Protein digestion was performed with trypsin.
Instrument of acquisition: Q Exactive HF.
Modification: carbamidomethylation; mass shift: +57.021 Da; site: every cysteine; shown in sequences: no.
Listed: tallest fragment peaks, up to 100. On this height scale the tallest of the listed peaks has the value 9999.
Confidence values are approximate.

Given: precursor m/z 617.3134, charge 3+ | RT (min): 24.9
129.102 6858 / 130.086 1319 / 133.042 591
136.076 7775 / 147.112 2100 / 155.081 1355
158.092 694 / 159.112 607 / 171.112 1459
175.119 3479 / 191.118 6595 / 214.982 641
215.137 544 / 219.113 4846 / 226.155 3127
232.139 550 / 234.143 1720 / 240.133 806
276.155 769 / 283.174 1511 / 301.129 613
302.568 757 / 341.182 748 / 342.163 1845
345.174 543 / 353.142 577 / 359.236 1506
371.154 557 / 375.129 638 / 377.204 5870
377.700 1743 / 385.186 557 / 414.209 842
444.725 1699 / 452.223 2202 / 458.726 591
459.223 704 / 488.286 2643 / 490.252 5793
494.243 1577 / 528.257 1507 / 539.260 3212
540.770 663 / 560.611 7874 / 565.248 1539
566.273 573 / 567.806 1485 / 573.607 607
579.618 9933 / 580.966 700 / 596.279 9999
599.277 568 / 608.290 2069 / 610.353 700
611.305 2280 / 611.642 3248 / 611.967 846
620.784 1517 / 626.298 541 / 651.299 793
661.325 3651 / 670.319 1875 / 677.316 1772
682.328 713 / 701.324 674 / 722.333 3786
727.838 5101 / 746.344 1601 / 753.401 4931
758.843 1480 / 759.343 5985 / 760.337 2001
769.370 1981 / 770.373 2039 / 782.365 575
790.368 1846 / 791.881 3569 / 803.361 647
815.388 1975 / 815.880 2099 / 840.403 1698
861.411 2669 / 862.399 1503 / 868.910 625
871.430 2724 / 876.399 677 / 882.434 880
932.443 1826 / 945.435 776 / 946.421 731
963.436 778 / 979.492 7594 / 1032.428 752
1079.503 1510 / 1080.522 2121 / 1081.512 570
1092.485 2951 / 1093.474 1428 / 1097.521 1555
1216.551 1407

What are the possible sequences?
LGPKDVCTPEHQELAR
Match confidence: 0.99

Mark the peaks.
- 133.042: C(cam) immonium
- 158.092: y1-17
- 171.112: b2
- 175.119: y1
- 283.174: internal GPK
- 341.182: internal PKD
- 359.236: y3
- 375.129: internal DVC
- 377.204: y6(2+)
- 488.286: y4
- 490.252: y8(2+)
- 528.257: y13(3+)
- 540.770: y9(2+)
- 560.611: y14(3+)
- 579.618: y15(3+)
- 610.353: b6
- 611.305: prec-18(3+)
- 611.642: prec-17(3+)
- 620.784: y10(2+)
- 661.325: y11-18(2+)
- 670.319: y11(2+)
- 701.324: internal PKDVCT
- 727.838: y12(2+)
- 746.344: b13(2+)
- 753.401: y6
- 770.373: b7
- 791.881: y13(2+)
- 840.403: y14(2+)
- 868.910: y15(2+)
- 871.430: b8
- 882.434: y7
- 979.492: y8
- 1079.503: b10-18
- 1080.522: y9
- 1097.521: b10
- 1216.551: b11-18